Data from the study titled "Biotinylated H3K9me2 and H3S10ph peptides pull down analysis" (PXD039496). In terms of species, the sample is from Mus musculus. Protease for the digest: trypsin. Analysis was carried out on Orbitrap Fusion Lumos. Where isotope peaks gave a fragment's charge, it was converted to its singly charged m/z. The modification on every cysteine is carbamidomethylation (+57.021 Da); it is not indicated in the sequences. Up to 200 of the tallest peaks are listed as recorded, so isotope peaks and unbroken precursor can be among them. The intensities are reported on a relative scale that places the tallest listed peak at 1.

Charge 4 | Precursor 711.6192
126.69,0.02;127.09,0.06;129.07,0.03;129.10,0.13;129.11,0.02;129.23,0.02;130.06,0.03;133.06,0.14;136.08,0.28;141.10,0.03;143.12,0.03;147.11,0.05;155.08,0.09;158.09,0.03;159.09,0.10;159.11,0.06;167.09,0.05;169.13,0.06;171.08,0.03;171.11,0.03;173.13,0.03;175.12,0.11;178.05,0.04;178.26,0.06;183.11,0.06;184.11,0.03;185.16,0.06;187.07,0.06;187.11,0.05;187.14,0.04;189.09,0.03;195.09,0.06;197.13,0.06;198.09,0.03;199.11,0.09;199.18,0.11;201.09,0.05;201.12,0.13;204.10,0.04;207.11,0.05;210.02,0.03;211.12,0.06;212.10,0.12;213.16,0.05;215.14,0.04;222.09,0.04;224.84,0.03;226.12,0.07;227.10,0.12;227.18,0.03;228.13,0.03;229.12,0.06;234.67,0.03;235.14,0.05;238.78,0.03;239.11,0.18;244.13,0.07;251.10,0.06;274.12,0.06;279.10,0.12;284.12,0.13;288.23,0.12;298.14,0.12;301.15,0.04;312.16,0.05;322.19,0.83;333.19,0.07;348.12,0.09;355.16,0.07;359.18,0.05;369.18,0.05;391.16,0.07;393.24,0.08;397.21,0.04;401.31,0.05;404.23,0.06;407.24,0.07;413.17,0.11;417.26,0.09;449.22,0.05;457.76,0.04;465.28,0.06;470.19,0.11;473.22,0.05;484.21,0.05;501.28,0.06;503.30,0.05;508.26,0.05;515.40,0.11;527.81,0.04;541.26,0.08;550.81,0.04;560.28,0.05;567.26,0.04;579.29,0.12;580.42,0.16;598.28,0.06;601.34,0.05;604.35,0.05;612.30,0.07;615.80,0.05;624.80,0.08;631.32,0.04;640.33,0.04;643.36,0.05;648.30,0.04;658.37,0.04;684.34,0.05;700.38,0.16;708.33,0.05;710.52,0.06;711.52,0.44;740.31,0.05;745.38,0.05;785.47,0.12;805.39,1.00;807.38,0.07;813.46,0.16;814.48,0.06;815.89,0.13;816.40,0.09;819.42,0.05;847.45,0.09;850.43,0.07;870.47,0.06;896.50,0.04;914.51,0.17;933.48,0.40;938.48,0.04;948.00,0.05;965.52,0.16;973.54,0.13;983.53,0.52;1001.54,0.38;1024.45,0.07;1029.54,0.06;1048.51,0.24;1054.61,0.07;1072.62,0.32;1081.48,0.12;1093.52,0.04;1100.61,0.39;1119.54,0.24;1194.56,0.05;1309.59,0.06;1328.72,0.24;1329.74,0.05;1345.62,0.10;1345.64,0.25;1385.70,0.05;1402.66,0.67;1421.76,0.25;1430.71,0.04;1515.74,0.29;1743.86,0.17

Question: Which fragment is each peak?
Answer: 805.39: y(7) | 322.19: y(2) | 1402.66: y(13) | 983.53: b(9)-H2O | 933.48: y(8) | 1100.61: b(10) | 1001.54: b(9) | 1072.62: a(10) | 1515.74: y(14) | 1345.64: y(12) | 1119.54: y(10) | 1328.72: b(12) | 1048.51: y(9) | 1743.86: y(16) | 914.51: b(8) | 700.38: b(6) | 813.46: b(7) | 973.54: a(9) | 284.12: PEG internal | 201.12: ID-CO internal | 815.89: y(15)²⁺ | 579.29: y(5) | 227.10: PE internal | 785.47: a(7) | 298.14: PEA internal | 175.12: y(1) | 413.17: PEAD internal | 199.11: PE-CO internal | 155.08: GP internal | 417.26: b(3) | 541.26: PEADK internal | 624.80: y(11)²⁺ | 355.16: GPEA internal | 407.24: b(7)²⁺ | 807.38: y(15)-NH3²⁺ | 244.13: DK internal | 197.13: LT-H2O internal | 501.28: b(9)²⁺ | 185.16: VI-CO internal | 127.09: GP-CO internal | 187.07: EG internal | 229.12: ID internal | 159.11: SV-CO internal | 369.18: PEAA internal | 187.11: SV internal | 643.36: b(5) | 708.33: y(6) | 213.16: VI internal | 560.28: y(10)²⁺ | 201.09: EA internal | 896.50: b(8)-H2O | 550.81: b(10)²⁺ | 457.76: b(8)²⁺ | 187.14: LT-CO internal | 215.14: LT internal | 158.09: y(1)-NH3 | 143.12: GL-CO internal | 171.11: GL internal

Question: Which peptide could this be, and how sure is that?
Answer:
1) LFRPEGLTSVIDLGPEADKPEAADFR (confidence 0.99)